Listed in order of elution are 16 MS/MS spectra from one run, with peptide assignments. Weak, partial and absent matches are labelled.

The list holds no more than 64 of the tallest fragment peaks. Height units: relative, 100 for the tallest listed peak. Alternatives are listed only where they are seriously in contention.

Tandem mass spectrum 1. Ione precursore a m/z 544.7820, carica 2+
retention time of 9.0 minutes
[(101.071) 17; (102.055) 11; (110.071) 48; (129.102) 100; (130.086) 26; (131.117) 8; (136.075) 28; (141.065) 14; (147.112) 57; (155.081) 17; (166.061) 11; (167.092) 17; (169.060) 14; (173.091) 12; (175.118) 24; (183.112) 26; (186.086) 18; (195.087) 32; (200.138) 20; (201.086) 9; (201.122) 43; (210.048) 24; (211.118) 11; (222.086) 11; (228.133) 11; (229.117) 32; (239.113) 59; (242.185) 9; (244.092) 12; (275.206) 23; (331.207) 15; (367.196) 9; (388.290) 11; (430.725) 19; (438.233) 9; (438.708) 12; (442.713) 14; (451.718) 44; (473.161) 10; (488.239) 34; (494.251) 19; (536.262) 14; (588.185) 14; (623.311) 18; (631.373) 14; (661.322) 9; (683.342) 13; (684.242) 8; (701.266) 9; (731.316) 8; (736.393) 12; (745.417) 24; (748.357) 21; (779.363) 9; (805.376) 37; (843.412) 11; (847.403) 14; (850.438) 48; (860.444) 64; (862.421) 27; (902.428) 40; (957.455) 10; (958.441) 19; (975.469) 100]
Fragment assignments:
- 147.11: y1
- 367.20: y3
- 438.23: y4
- 623.31: y6
- 736.39: y7
- 850.44: y8
- 494.25: y9^2+
- 239.11: b2
- 129.10: y1-H2O
- 130.09: y1-NH3
- 211.12: a2
- 536.26: precursor-NH3^2+
- 110.07: imm H
- 136.08: imm Y
Proposed peptides: {"THNLANAGYK": "probable"}
Modified residues: none | Calculated mass: 1087.5411 Da | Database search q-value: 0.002 | Precursor neutral mass: 1087.549 Da | Order not shown by the fragments: A5-N6, G8-Y9

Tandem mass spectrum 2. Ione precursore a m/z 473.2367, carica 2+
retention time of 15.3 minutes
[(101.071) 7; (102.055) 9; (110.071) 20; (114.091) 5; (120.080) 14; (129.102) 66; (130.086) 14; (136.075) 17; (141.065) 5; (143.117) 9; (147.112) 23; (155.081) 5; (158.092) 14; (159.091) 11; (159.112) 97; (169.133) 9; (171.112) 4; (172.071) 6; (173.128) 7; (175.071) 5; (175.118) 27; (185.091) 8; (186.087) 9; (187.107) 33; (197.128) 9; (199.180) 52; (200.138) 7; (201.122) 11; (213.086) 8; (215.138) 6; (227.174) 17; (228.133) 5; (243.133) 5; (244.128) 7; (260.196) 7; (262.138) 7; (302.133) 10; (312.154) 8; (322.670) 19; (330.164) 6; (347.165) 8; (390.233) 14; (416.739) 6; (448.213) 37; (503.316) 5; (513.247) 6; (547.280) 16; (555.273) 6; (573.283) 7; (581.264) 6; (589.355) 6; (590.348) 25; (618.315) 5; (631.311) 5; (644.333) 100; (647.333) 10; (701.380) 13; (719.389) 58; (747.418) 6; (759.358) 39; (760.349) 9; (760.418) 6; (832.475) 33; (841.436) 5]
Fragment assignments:
- 175.12: y1
- 347.17: y3
- 448.21: y4
- 547.28: y5
- 644.33: y6
- 322.67: y6^2+
- 759.36: y7
- 187.11: b2
- 302.13: b3
- 158.09: y1-NH3
- 159.11: a2
- 312.15: VDP internal
Proposed peptides: {"SVDPVTGDR": "probable"}
Modified residues: none | Calculated mass: 944.4563 Da | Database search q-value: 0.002 | Precursor neutral mass: 944.459 Da | Order not shown by the fragments: S1-V2, G7-D8

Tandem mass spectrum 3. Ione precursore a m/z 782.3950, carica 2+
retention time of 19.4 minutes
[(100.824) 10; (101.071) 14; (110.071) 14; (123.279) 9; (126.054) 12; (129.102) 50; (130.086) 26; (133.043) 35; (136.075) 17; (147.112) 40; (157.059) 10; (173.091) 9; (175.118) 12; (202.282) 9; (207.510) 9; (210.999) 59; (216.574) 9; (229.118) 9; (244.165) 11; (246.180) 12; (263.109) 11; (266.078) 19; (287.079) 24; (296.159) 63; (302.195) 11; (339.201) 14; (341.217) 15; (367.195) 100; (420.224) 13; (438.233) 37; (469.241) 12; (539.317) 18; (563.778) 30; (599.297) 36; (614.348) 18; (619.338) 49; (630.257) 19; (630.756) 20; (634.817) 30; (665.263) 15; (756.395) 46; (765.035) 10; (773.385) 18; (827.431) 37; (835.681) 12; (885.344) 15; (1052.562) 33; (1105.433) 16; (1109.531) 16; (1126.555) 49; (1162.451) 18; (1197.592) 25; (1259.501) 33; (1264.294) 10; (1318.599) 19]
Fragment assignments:
- 147.11: y1
- 246.18: y2
- 619.34: y6
- 756.40: y7
- 827.43: y8
- 1126.56: y11
- 563.78: y11^2+
- 1197.59: y12
- 599.30: y12^2+
- 634.82: y13^2+
- 296.16: b3
- 367.20: b4
- 438.23: b5
- 1318.60: b14
- 129.10: y1-H2O
- 130.09: y1-NH3
- 469.24: y9-H2O^2+
- 1109.53: y11-NH3
- 420.22: b5-H2O
- 339.20: a4
- 773.39: precursor-H2O^2+
- 101.07: imm Q
- 110.07: imm H
Proposed peptides: {"(-17.03)-QALAAGNQAHGTNTVK": "secure"}
Modified residues: cyclisation to pyroglutamate on the N-terminus | Calculated mass: 1562.7801 Da | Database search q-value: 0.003 | Precursor neutral mass: 1562.775 Da | Order not shown by the fragments: Q1-L3, G6-Q8, G11-T14

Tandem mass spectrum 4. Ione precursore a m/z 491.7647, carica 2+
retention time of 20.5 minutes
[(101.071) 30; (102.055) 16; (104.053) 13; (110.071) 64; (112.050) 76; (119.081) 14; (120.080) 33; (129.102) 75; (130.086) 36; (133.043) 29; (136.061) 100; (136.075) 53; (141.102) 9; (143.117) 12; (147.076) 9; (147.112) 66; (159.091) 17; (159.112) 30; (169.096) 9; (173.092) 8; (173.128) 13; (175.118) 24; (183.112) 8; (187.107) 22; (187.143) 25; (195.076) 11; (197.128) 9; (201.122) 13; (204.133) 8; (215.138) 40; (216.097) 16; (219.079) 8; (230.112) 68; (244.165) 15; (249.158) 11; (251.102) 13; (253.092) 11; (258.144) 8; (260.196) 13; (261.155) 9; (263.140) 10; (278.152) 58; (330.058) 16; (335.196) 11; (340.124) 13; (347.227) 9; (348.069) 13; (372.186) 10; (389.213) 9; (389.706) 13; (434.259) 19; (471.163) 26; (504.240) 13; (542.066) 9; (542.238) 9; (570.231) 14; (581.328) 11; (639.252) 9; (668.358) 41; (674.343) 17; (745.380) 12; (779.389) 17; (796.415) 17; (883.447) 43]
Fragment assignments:
- 147.11: y1
- 260.20: y2
- 347.23: y3
- 434.26: y4
- 581.33: y5
- 668.36: y6
- 796.42: y7
- 883.45: y8
- 187.11: b2
- 129.10: y1-H2O
- 130.09: y1-NH3
- 779.39: y7-NH3
- 389.71: y7-H2O^2+
- 169.10: b2-H2O
- 159.11: a2
- 101.07: imm Q
- 120.08: imm F
Proposed peptides: {"VSQSFSSIK": "secure"}
Modified residues: none | Calculated mass: 981.5131 Da | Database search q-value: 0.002 | Precursor neutral mass: 981.515 Da | Order not shown by the fragments: none

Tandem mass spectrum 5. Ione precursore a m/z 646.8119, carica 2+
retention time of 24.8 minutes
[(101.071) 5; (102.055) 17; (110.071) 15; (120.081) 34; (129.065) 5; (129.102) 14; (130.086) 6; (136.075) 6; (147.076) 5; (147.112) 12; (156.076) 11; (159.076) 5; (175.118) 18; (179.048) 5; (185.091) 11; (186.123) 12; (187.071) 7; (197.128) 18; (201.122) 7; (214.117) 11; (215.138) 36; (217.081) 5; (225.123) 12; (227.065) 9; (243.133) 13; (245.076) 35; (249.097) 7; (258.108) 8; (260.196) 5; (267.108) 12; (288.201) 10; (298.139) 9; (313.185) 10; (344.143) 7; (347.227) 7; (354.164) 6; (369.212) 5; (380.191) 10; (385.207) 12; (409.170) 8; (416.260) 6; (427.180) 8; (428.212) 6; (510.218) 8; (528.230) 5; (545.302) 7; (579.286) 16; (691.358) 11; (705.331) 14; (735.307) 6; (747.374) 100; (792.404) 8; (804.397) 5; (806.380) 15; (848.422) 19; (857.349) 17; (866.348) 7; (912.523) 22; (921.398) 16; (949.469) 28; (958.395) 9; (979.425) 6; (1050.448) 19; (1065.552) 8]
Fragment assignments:
- 147.11: y1
- 691.36: y7
- 792.40: y8
- 243.13: b2
- 129.10: y1-H2O
- 130.09: y1-NH3
- 225.12: b2-H2O
- 354.16: b3-H2O
- 102.06: a1
- 215.14: a2
Proposed peptides: {"ELEETGTSLADK": "favoured", "NVVIMGGNC(+57.02)EAK as its M+1 isotope": "outside chance"}
More than one peptide fits the precursor and some of the fragments.
Precursor neutral mass: 1291.609 Da

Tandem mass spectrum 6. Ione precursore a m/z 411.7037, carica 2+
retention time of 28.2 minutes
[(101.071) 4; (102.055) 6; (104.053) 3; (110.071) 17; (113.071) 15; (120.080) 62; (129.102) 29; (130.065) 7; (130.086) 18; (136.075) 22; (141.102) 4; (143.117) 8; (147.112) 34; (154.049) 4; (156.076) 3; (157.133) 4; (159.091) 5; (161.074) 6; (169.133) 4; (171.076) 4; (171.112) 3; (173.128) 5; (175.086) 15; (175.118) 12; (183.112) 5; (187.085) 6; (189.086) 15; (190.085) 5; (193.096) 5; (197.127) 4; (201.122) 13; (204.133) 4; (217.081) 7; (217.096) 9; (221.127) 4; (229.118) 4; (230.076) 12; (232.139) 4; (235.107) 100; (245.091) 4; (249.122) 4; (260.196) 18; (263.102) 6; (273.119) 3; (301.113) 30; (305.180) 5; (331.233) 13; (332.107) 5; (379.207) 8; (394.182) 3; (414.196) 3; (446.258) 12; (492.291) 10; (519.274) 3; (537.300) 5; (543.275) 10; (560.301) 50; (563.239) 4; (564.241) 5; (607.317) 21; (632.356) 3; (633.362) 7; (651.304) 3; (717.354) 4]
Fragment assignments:
- 147.11: y1
- 260.20: y2
- 331.23: y3
- 446.26: y4
- 560.30: y5
- 263.10: b2
- 129.10: y1-H2O
- 130.09: y1-NH3
- 543.28: y5-NH3
- 245.09: b2-H2O
- 235.11: a2
- 230.08: ND internal
- 301.11: NDA internal
- 414.20: NDAL internal
- 120.08: imm F
Proposed peptides: {"DFNDALK": "probable"}
Modified residues: none | Calculated mass: 821.3919 Da | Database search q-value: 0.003 | Precursor neutral mass: 821.393 Da | Order not shown by the fragments: D1-F2

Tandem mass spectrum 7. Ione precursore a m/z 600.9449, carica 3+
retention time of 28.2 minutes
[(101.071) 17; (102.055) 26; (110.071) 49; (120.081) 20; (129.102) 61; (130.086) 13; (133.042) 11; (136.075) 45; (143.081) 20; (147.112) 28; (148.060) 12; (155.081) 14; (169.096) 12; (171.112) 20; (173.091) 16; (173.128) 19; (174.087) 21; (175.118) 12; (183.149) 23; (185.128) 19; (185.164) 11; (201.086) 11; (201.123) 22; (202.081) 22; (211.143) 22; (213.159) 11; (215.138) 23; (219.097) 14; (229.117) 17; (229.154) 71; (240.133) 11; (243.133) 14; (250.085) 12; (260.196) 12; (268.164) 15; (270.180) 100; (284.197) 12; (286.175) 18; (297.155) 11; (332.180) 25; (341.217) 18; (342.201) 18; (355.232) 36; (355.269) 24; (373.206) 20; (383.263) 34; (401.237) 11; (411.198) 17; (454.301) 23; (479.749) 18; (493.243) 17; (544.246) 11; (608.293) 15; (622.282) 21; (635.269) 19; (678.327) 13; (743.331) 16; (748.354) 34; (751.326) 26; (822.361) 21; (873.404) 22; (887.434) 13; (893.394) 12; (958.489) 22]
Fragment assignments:
- 147.11: y1
- 493.24: y4
- 622.28: y5
- 751.33: y6
- 822.36: y7
- 893.39: y8
- 678.33: b6
- 129.10: y1-H2O
- 130.09: y1-NH3
- 173.09: y3-NH3^2+
- 635.27: y11-NH3^2+
- 101.07: imm Q
- 102.06: imm E
- 136.08: imm Y
Proposed peptides: {"SMKPAYTEAAEEMQSK": "probable"}
Modified residues: none | Calculated mass: 1799.8070 Da | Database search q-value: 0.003 | Precursor neutral mass: 1799.813 Da | Order not shown by the fragments: S1-Y6, T7-E8, M13-S15

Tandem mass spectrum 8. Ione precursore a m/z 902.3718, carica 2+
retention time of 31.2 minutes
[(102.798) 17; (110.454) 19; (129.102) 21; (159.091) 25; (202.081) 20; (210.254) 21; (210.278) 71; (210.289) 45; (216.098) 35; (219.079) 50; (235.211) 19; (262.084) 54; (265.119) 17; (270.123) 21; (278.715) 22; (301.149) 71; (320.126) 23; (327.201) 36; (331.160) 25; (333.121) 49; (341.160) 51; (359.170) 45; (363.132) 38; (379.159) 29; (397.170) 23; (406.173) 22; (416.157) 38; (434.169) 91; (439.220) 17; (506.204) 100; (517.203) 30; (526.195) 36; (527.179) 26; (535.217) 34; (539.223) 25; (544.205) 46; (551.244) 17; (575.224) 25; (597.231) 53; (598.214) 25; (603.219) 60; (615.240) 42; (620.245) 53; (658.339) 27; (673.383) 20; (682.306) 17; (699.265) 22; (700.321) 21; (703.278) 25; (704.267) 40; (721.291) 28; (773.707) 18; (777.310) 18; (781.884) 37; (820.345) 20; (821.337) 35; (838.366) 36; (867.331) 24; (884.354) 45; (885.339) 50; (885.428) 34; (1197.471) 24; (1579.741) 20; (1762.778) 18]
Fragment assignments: -
Proposed peptides: unknown
Precursor neutral mass: 1802.729 Da

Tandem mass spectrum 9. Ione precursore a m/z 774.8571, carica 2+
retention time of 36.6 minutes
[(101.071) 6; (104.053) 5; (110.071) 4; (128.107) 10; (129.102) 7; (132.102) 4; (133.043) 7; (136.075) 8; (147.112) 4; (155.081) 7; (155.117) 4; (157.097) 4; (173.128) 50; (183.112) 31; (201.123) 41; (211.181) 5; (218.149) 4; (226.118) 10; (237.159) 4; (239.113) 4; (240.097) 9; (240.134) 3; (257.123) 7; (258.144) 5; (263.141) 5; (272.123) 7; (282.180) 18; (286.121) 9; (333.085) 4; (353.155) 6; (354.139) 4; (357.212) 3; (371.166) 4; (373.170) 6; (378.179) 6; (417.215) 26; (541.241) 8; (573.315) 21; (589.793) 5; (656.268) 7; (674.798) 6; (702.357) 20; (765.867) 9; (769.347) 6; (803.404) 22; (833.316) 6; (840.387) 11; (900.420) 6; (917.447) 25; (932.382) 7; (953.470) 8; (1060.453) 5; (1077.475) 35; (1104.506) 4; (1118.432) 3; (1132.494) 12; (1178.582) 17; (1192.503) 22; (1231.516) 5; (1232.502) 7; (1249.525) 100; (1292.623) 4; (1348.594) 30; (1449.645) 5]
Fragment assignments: -
Proposed peptides: no reliable match
Precursor neutral mass: 1547.700 Da

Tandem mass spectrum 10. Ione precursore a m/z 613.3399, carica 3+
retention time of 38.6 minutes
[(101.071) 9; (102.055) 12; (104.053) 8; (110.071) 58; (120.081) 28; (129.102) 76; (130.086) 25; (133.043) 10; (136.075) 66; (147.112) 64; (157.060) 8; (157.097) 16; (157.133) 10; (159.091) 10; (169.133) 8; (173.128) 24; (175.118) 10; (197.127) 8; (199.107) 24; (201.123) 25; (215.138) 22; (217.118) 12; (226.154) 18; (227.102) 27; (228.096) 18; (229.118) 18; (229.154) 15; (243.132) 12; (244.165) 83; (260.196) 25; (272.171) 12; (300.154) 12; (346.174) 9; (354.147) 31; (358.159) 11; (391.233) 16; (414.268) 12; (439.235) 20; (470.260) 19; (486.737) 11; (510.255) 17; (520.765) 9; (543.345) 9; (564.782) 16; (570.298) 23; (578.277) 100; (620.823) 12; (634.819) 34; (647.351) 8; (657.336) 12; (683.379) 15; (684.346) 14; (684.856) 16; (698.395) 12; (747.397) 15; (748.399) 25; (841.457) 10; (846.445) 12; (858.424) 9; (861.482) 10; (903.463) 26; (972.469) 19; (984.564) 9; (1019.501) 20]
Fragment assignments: -
Proposed peptides: no confident match
Precursor neutral mass: 1836.998 Da
Several fragments fit a peptide of similar m/z: RGLNELYGHDLVPEPK (3+), giving y1 147.11, y2 244.17, y4 470.26, b5 570.30, b6 683.38, b7 846.45, b8 903.46

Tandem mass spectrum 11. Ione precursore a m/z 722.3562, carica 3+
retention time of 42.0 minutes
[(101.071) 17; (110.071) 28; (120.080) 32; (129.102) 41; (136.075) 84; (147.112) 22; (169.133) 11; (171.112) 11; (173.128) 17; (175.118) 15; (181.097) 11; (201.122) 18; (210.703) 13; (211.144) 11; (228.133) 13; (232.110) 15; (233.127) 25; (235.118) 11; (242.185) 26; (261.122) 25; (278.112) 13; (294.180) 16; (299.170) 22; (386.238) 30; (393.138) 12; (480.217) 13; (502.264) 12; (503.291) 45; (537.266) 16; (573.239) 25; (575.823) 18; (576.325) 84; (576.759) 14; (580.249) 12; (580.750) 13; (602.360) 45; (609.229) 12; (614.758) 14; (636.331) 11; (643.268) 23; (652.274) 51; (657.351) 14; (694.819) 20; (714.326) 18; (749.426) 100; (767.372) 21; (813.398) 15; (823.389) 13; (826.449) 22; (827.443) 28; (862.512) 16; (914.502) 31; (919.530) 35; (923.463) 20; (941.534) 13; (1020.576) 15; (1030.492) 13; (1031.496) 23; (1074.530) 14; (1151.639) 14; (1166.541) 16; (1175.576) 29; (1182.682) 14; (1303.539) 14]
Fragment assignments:
- 175.12: y1
- 503.29: y4
- 602.36: y5
- 749.43: y6
- 862.51: y7
- 919.53: y8
- 1020.58: y9
- 228.13: b3
- 480.22: b5
- 714.33: b7
- 813.40: b8
- 573.24: b11^2+
- 1303.54: b13
- 652.27: b13^2+
- 614.76: b12-H2O^2+
- 643.27: b13-H2O^2+
- 110.07: imm H
- 120.08: imm F
Proposed peptides: {"GGIDHPHVGC(+57.02)DTGIFVTNIR": "secure"}
Modified residues: carbamidomethylation on C10 | Calculated mass: 2164.0484 Da | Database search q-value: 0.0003 | Precursor neutral mass: 2164.047 Da | Order not shown by the fragments: G1-I3, D4-H5, P6-H7, G9-D11, T17-I19

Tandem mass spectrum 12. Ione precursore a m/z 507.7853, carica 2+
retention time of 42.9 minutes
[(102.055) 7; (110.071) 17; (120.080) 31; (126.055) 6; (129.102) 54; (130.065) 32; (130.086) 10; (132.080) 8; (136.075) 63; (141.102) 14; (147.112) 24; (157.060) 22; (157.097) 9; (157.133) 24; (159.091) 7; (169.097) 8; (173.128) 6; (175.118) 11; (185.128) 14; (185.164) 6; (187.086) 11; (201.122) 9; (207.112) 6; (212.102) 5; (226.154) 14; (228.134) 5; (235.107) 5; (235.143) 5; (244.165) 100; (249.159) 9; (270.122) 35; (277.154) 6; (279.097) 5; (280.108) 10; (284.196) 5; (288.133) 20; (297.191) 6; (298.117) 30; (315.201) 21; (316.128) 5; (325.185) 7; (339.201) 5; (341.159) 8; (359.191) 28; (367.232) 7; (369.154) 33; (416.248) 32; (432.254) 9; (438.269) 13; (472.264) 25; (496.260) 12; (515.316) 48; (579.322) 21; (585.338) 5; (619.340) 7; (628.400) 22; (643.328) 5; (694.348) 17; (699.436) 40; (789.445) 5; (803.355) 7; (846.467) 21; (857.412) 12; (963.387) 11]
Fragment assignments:
- 147.11: y1
- 244.17: y2
- 315.20: y3
- 416.25: y4
- 515.32: y5
- 628.40: y6
- 699.44: y7
- 316.13: b2
- 129.10: y1-H2O
- 130.09: y1-NH3
- 226.15: y2-H2O
- 297.19: y3-H2O
- 249.16: y5-H2O^2+
- 298.12: b2-H2O
- 369.15: b3-H2O
- 102.06: a1
- 288.13: a2
- 284.20: ALV internal
- 159.09: imm W
Proposed peptides: {"EWALVTAPK": "secure"}
Modified residues: none | Calculated mass: 1013.5546 Da | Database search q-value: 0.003 | Precursor neutral mass: 1013.556 Da | Order not shown by the fragments: E1-W2

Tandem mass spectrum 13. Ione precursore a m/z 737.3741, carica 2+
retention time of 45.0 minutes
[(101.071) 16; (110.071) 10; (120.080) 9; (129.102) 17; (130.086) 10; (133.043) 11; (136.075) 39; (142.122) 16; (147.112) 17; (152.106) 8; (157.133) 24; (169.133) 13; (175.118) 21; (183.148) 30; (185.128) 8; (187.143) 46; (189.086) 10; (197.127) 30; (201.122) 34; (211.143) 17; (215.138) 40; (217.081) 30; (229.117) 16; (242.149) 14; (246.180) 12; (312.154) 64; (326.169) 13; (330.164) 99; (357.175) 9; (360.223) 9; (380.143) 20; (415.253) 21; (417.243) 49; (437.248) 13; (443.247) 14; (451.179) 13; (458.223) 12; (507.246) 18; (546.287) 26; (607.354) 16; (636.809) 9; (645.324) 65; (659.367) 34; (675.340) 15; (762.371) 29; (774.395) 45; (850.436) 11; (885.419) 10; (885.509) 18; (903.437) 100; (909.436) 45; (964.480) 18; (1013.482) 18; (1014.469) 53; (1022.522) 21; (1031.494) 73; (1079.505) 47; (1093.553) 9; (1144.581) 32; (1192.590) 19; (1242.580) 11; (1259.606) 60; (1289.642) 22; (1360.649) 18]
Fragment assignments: -
Proposed peptides: not identified
Precursor neutral mass: 1472.734 Da

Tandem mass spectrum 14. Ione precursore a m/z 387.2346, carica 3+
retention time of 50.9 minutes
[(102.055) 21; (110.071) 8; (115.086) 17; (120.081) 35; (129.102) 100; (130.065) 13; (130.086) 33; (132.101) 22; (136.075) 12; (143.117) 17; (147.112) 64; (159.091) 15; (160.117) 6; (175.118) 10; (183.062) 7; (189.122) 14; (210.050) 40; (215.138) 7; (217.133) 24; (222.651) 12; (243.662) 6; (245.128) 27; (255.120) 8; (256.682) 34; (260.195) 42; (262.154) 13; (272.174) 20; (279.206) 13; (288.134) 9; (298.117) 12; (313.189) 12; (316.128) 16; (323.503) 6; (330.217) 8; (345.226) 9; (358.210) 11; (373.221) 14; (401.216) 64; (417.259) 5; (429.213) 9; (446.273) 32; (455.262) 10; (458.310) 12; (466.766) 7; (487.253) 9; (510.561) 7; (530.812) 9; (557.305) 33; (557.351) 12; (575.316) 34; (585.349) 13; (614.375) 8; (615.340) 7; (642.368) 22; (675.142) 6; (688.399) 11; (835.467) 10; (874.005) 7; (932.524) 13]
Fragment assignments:
- 147.11: y1
- 260.20: y2
- 446.27: y3
- 575.32: y4
- 688.40: y5
- 835.47: y6
- 932.52: y7
- 466.77: y7^2+
- 530.81: y8^2+
- 129.10: y1-H2O
- 130.09: y1-NH3
- 557.31: y4-H2O
- 455.26: b4-NH3
- 358.21: PFI internal
- 373.22: KPF internal
- 429.21: IEW internal
- 487.25: PFIE internal
- 102.06: imm E
- 120.08: imm F
- 159.09: imm W
Proposed peptides: {"VKPFIEWLK": "secure"}
Modified residues: none | Calculated mass: 1158.6801 Da | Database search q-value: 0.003 | Precursor neutral mass: 1158.682 Da | Order not shown by the fragments: none

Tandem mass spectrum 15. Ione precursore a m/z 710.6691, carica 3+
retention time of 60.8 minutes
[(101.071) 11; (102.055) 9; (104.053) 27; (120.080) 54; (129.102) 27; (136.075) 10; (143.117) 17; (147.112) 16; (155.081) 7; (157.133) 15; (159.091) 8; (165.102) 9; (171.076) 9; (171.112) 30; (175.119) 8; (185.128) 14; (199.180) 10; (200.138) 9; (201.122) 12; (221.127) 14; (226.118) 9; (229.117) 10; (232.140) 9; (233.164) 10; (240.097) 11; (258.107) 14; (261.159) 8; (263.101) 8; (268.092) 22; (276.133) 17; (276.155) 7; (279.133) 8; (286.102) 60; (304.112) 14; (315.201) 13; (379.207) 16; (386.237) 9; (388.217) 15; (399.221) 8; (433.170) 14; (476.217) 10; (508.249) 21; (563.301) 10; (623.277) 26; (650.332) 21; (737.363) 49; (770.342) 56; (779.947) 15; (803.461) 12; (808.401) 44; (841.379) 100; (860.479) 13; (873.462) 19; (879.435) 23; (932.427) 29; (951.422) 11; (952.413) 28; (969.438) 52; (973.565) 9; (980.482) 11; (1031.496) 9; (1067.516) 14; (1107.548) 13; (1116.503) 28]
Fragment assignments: -
Proposed peptides: no reliable match
Precursor neutral mass: 2128.985 Da
Several fragments fit a peptide of similar m/z: DSTFQAFDEFGR (2+), giving y1 175.12, y2 232.14, b3 304.11, y3 379.21, y4 508.25, y5 623.28, y6 770.34, y7 841.38, y8 969.44, y9 1116.50

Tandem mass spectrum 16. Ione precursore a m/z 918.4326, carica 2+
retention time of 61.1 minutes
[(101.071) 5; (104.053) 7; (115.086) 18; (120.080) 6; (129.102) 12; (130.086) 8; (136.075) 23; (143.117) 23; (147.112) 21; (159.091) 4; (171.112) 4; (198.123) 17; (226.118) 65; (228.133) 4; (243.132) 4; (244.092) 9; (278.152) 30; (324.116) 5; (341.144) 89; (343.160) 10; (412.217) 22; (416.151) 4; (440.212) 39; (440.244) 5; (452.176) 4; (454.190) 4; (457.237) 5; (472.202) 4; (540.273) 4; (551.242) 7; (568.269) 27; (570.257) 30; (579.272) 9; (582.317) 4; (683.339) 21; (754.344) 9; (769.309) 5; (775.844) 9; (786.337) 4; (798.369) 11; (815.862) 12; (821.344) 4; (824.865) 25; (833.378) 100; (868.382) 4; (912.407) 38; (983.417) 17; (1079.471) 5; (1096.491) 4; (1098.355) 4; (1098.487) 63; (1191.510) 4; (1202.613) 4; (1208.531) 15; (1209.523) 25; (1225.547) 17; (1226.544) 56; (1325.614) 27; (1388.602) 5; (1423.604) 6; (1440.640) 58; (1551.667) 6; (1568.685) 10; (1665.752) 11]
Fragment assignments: -
Proposed peptides: not identified
Precursor neutral mass: 1834.851 Da

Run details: Taxonomy: Actinia fragacea. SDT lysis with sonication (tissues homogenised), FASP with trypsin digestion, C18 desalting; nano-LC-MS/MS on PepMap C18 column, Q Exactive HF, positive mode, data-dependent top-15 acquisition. Sample details: extract: SDT buffer protein extract, trypsin digest. The peptides result from digestion with trypsin. Acquisition instrument: Q Exactive HF.